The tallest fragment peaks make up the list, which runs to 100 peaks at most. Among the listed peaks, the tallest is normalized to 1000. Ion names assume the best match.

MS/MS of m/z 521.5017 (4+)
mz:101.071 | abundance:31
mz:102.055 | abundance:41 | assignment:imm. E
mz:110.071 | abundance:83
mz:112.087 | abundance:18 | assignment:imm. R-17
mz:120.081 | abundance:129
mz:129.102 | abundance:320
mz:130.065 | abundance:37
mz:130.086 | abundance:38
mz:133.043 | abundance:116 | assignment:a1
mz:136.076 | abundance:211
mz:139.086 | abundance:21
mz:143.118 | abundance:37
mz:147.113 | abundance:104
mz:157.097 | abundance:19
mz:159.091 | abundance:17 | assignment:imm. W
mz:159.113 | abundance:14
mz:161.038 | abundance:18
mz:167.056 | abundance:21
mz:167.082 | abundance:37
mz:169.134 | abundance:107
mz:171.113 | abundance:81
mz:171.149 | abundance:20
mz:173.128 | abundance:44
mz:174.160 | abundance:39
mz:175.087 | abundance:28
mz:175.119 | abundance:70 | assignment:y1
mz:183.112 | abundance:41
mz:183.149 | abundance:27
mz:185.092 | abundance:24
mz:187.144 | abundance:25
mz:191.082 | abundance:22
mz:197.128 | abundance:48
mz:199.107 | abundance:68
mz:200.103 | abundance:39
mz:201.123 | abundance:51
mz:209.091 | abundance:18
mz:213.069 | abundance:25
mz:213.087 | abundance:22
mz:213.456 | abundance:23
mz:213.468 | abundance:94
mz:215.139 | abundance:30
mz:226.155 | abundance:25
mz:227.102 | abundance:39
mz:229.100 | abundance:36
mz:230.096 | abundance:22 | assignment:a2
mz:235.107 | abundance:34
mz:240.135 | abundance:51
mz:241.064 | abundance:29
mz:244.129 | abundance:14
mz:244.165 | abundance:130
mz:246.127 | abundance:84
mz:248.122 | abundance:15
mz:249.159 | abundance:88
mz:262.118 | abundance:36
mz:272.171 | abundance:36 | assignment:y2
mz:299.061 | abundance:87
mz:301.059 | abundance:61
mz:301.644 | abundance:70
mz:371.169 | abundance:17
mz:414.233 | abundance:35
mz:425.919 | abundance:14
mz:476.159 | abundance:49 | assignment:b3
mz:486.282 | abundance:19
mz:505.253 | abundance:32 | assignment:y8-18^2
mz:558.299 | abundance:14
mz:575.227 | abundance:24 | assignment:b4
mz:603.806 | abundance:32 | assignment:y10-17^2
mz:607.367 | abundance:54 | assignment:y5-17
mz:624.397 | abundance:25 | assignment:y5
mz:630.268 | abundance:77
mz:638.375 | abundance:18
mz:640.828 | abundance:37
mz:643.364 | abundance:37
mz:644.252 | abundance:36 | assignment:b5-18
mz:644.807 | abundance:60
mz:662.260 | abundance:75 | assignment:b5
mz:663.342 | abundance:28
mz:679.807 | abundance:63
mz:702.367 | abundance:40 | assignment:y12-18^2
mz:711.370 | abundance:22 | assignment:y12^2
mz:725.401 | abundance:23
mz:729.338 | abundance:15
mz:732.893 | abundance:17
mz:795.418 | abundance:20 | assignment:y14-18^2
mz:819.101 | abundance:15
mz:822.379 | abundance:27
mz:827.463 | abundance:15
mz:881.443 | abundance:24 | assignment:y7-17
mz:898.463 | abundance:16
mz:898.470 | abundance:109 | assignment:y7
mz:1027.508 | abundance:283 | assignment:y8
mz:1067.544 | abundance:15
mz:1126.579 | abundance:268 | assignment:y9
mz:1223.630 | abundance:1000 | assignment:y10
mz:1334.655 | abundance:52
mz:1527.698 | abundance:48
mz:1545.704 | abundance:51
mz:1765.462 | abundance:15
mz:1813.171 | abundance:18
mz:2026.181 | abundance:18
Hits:
1) C(+57.02)PW(+31.99)VSPTPVENC(+57.02)PVRPR | 0.90
PTMs: carbamidomethylation on C1, dioxidation on W3 and carbamidomethylation on C12
Chemical formula: C89H139N27O27S2
Matched intensity: 40%
Bonds covered: 10 of 16
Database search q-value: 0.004
Precursor neutral mass: 2081.978 Da
Residues whose order the peaks leave open: C1-W3, P6-T7, N11-C12, P13-R15

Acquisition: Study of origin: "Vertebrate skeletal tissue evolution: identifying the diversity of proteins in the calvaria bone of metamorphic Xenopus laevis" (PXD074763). In terms of species, the sample is from Xenopus laevis. The sample: material: calvaria bone (frontoparietal); time: stage NF60 (metamorphic tadpole). Digest: trypsin. The mass spectrometer was Q Exactive HF-X. Processing: isotope clusters collapsed and converted to charge 1; other peaks left as measured.